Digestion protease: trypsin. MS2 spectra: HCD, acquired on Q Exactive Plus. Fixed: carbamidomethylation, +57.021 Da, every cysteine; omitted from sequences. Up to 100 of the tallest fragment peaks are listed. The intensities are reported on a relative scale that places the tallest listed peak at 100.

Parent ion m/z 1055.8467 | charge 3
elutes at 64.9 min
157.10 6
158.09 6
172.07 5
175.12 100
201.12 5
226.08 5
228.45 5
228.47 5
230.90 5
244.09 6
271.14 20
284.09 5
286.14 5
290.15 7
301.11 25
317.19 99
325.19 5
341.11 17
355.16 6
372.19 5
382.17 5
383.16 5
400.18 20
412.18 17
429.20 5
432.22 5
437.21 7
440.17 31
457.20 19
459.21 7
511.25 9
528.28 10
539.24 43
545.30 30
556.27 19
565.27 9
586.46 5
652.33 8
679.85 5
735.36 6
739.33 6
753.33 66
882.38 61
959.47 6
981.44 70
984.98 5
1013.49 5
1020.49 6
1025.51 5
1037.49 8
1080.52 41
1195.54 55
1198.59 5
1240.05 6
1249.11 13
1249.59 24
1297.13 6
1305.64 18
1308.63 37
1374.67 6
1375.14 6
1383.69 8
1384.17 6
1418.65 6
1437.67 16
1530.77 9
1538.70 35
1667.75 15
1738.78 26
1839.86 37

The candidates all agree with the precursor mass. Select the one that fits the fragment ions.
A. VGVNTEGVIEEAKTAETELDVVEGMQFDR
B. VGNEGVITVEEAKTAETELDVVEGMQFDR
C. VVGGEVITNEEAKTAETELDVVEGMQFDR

(B)
Count of matched b and y ions: 17 for A, 23 for B and 16 for C.

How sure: 0.99
Fragment ions:
| m/z | ion |
|---|---|
| 175.12 | y1 |
| 290.15 | y2 |
| 437.21 | y3 |
| 565.27 | y4 |
| 753.33 | y6 |
| 882.38 | y7 |
| 981.44 | y8 |
| 1080.52 | y9 |
| 1195.54 | y10 |
| 1308.63 | y11 |
| 1437.67 | y12 |
| 1538.70 | y13 |
| 1667.75 | y14 |
| 1738.78 | y15 |
| 1839.86 | y16 |
| 1305.64 | y23 2+ |
| 1383.69 | y25 2+ |
| 157.10 | b2 |
| 271.14 | b3 |
| 400.18 | b4 |
| 457.20 | b5 |
| 556.27 | b6 |
| 1198.59 | b12 |
| 158.09 | y1-NH3 |
| 1297.13 | y23-NH3 2+ |
| 1374.67 | y25-H2O 2+ |
| 382.17 | b4-H2O |
| 383.16 | b4-NH3 |
| 440.17 | b5-NH3 |
| 539.24 | b6-NH3 |
| 652.33 | b7-NH3 |
| 372.19 | a4 |
| 528.28 | a6 |
| 172.07 | int(GN) |
| 201.12 | int(TV) |
| 226.08 | int(NE-H2O) |
| 244.09 | int(NE) |
| 286.14 | int(EGV) |
| 301.11 | int(GNE) |
| 429.20 | int(VEEA) |
| 459.21 | int(TVEE) |